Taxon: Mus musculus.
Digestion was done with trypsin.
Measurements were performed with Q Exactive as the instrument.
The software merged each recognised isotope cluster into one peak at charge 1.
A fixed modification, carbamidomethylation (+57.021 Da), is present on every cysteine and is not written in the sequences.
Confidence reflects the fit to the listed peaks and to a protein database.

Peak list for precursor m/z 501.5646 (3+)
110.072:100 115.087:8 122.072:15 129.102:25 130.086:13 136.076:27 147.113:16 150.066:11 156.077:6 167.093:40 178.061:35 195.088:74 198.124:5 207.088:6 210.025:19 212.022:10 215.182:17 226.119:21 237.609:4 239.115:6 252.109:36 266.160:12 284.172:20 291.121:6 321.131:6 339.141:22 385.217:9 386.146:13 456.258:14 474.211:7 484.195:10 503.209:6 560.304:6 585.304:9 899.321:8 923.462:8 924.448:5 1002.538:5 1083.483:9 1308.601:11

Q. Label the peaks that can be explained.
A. {"y_1 +K": 147.113, "y_5": 560.304, "y_8 +PEH": 923.462, "y_9 +C": 1083.483, "y_11 +PQ": 1308.601, "b_2 +GH": 195.088, "b_6(2+)": 339.141, "y_1-H2O": 129.102, "y_1-NH3": 130.086, "a_2": 167.093, "int. PQ-CO": 198.124, "int. PQ": 226.119, "Imm-H": 110.072}

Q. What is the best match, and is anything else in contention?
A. GHPQCPEHGENLK, high